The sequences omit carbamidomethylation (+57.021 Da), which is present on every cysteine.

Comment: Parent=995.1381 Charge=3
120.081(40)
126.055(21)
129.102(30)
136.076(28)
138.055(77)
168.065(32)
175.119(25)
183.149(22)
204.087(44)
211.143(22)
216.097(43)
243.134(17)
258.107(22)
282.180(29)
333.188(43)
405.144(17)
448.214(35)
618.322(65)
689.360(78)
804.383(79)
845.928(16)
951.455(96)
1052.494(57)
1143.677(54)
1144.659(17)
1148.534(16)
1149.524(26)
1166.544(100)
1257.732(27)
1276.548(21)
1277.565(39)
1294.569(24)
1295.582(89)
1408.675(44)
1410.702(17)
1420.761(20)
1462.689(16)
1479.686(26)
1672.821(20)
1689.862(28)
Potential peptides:
- DGMTTSGTNTLQSPLALENTFDAGLDASR, probability 99%
Modifications: none | Share of listed intensity explained: 73% | Bond coverage: 14 of 28 | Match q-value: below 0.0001 | Observed mass: 2982.392 Da
Fragment matches:
120.081(40) = immonium F
126.055(21) = ?
129.102(30) = ?
136.076(28) = ?
138.055(77) = ?
168.065(32) = ?
175.119(25) = y1
183.149(22) = internal PL-28
204.087(44) = ?
211.143(22) = internal PL
216.097(43) = y4-17(2+)
243.134(17) = internal LE
258.107(22) = ?
282.180(29) = internal PLA
333.188(43) = y3
405.144(17) = b4
448.214(35) = y4
618.322(65) = y6
689.360(78) = y7
804.383(79) = y8
845.928(16) = ?
951.455(96) = y9
1052.494(57) = y10
1143.677(54) = ?
1144.659(17) = ?
1148.534(16) = y11-18
1149.524(26) = y11-17
1166.544(100) = y11
1257.732(27) = ?
1276.548(21) = b13-18
1277.565(39) = y12-18
1294.569(24) = b13
1295.582(89) = y12
1408.675(44) = y13
1410.702(17) = ?
1420.761(20) = ?
1462.689(16) = y14-17
1479.686(26) = y14
1672.821(20) = y16-17
1689.862(28) = y16

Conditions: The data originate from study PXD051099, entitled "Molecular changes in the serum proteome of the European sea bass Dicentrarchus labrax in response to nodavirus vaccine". In terms of species, the sample is from Dicentrarchus labrax. Sample details: material: blood serum. Proteolytic enzyme: trypsin. Mass spectrometer used: Orbitrap Exploris 480.